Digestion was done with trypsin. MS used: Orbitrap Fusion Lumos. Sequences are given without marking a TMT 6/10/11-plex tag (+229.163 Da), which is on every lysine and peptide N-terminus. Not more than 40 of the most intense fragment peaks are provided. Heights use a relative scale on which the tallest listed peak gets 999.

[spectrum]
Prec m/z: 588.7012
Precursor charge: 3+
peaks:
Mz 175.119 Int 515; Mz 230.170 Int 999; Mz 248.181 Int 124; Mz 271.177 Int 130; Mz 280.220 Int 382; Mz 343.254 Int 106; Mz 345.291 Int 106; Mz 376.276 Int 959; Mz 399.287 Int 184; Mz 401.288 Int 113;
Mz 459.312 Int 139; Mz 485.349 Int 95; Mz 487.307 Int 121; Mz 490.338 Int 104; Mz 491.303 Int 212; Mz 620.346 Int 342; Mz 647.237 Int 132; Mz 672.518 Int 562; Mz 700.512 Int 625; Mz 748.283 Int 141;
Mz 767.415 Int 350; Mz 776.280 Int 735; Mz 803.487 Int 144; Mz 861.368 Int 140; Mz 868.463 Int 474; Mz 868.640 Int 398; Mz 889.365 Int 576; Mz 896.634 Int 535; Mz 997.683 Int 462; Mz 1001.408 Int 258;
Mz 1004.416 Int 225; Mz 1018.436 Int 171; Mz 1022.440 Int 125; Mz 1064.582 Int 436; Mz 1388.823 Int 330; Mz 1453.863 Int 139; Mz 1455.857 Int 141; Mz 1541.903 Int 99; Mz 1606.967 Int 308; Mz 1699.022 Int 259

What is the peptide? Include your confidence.
KLPVTFEDK
Confidence in the match: secure, 99%

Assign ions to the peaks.
230.170 tag ion; 376.276 y1; 399.287 b3^2; 490.338 b5-H2O^2; 491.303 y2; 620.346 y3; 672.518 a2; 700.512 b2; 767.415 y4; 868.463 y5; 868.640 a4; 896.634 b4; 997.683 b5; 1064.582 y7; 1388.823 b8

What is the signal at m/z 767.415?
Ion y4 is the peak at m/z 767.415: the last 4 residues (FEDK), charge 1+.

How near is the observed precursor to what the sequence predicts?
The m/z calculates to 588.7007, so the error is +0.9 ppm.

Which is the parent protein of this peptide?
Intersectin-1 (ITSN1, A0A8C0T5U3), residues 345 to 353 (shared; other genes: 2).

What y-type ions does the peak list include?
y1, y2, y3, y4, y5 and y7.